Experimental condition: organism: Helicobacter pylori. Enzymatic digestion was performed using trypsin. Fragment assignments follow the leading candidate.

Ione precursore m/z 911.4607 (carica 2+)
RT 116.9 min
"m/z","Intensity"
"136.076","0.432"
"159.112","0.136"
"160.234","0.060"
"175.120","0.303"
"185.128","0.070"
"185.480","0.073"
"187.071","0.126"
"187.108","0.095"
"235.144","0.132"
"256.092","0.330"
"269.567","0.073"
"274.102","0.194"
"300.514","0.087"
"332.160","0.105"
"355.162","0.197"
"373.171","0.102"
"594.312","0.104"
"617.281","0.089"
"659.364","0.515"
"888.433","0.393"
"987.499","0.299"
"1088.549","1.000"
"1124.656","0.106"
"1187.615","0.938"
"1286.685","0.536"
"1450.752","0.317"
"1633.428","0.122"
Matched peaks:
| m/z | ion |
|---|---|
| 1088.549 | y9 |
| 1187.615 | y10 |
| 1286.685 | y11 |
| 659.364 | y5 |
| 136.076 | Y immonium |
| 888.433 | y7 |
| 256.092 | b3-H2O |
| 175.120 | y1 |
| 987.499 | y8 |
| 355.162 | b4-H2O |
| 274.102 | b3 |
| 159.112 | int(SV-CO) |
| 187.071 | b2 |
| 594.312 | y10(2+) |
| 373.171 | b4 |
| 187.108 | int(SV) |
| 185.128 | int(LA) |
Putative IDs:
1) GESVYVVTVNDYLAHR: 99%
Modifications: none | Calculated monoisotopic mass: 1820.9057 Da | Precursor error: +0.6 ppm | Protein match: Protein translocase subunit SecA (secA, O25475) | Position in protein: 129-144 | Measured neutral mass: 1820.907 Da | Order not fixed by the main ion series: G1-E2, N10-D11, Y12-H15